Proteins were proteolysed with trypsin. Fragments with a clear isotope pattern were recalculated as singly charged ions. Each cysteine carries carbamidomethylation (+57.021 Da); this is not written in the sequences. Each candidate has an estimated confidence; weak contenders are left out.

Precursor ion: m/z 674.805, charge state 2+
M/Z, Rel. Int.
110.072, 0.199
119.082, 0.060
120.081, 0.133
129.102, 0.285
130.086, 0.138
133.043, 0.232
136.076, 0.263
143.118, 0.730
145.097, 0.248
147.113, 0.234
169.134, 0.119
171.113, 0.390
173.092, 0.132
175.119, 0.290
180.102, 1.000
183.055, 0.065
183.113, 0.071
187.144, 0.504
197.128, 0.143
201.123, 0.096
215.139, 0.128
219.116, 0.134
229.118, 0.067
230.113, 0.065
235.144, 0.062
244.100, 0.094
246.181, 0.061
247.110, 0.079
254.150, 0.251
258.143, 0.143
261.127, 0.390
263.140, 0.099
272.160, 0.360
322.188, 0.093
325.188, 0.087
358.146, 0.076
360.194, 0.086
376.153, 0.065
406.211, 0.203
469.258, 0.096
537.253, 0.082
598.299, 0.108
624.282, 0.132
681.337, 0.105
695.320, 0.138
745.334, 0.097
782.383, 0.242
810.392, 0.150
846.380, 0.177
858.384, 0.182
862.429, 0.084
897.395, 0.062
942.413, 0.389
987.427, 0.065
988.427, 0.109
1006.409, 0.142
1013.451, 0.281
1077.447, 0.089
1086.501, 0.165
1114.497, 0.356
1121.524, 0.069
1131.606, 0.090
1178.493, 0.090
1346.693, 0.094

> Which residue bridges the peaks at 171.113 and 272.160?
The gap amounts to 101.047; the matching residue is threonine (T) at residue mass 101.048.

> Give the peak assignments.
a2 143.118 | b2 171.113 | y7-CH4SO 942.413 | b3 272.160 | y9-CH4SO 1114.497 | y1 175.119 | y8-CH4SO 1013.451 | b3-H2O 254.150 | y6-CH4SO 782.383 | imm. C(cam) 133.043 | y6 846.380 | y7 1006.409 | imm. F 120.081 | y4 598.299 | y5-CH4SO 681.337 | y5 745.334 | y3 469.258 | y2 322.188 | y9 1178.493 | y8 1077.447 | b4-H2O 325.188

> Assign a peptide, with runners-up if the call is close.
{"AVTACTM[Oxidation]EFFR": "99%"}

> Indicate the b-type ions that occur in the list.
b2 and b3.

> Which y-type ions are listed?
y1, y2, y3, y4, y5, y6, y7, y8 and y9.

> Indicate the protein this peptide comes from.
NADH dehydrogenase [ubiquinone] 1 alpha subcomplex subunit 8 (LOC118280021, A0A2H1VPT1, Spodoptera frugiperda), residues 64 to 74 (shared; other genes: 1).